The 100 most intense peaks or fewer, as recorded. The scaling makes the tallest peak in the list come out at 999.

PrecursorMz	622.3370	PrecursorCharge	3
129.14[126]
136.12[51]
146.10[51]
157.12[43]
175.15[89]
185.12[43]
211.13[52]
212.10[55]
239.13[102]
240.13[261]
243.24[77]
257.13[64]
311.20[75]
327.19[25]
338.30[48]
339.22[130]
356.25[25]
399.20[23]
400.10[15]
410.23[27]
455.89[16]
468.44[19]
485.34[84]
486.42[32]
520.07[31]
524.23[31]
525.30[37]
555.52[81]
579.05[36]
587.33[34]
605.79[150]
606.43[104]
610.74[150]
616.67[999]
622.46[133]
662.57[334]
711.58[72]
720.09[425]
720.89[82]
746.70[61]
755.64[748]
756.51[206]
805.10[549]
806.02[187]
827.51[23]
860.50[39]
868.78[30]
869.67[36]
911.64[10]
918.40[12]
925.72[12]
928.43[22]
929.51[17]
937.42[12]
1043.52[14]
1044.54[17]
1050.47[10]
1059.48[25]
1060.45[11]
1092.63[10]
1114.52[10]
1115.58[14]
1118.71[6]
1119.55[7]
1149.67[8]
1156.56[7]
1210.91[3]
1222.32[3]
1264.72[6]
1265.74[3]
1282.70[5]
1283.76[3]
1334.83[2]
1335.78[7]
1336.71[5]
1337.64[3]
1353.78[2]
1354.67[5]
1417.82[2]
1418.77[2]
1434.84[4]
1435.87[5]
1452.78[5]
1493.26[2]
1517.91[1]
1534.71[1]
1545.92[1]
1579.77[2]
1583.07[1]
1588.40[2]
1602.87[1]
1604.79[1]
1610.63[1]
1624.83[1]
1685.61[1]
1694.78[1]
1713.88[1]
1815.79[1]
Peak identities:
129.14  b2++
157.12  y1-H2O
175.15  y1
239.13  b2-H2O
240.13  b2-NH3
257.13  b2
338.30  b3-H2O
339.22  b3-NH3
356.25  b3
410.23  b4-NH3
520.07  y8++
524.23  b5-H2O
525.30  b5-NH3
555.52  y9++
605.79  y10++
616.67  precursor-H2O+++
662.57  y11++
720.09  y12++
755.64  y13++
805.10  y14++
827.51  b8
Peptide call: QQVADLTAQLHELSRR
Confidence: very strong
Not ruled out: -
Molecular formula: C78H133N27O26
Calculated mass: 1863.9915 Da
Mass error: -1.3 ppm
Intensity explained: 67%
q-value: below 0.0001
Organism: Homo sapiens

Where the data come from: Sampled organism(s): Homo sapiens. Recorded for this sample: strain: HEK; material: cell lysate; extract: GFP-Trap immunoprecipitation, on-bead trypsin/LysC digest; time: 2 days after transfection. Digest: trypsin. Peptides were fragmented with HCD and the spectra were recorded on Orbitrap Fusion. Fragment masses are of low resolution, good to about 0.5 m/z.